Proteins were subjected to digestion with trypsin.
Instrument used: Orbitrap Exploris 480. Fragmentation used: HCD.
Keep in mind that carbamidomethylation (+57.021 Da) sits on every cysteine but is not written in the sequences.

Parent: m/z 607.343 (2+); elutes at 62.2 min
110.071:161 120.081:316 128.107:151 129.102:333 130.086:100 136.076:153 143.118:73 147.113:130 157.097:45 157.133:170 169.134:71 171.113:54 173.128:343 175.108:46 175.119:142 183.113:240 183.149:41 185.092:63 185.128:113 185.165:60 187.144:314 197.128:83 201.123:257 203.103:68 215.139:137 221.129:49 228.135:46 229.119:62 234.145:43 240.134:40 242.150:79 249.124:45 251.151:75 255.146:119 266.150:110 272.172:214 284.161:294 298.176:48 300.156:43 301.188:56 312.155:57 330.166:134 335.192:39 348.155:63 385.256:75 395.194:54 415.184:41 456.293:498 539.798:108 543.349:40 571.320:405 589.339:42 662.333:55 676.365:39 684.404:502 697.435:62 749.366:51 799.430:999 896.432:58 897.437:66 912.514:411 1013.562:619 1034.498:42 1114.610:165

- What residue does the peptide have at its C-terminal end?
  Arginine (R)

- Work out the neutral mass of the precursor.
  Result 1212.671 Da; calc: (m/z − 1.00728) × 2.

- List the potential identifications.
  VTTLDLDALPR [99%]

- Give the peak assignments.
  175.119 y1, 272.172 y2, 385.256 y3, 456.293 y4, 571.320 y5, 684.404 y6, 799.430 y7, 912.514 y8, 1013.562 y9, 1114.610 y10, 201.123 b2, 255.146 y2-17, 183.113 b2-18, 284.161 b3-18, 173.128 a2, 175.108 int(TT-28), 185.092 int(TT-18), 187.144 int(TL-28), 197.128 int(TL-18), 203.103 int(TT), 215.139 int(TL), 229.119 int(LD), 300.156 int(LDA), 312.155 int(TLD-18), 330.166 int(TLD), 415.184 int(DLDA)
Apparently also in the isolation window: LAGVLTDLHFSPTETSK, 3+, precursor 605.99. Ions: 147.113 y1, 185.128 b2, 234.145 y2, 242.150 b3, 335.192 y3, 662.333 y6, 749.366 y7, 896.432 y8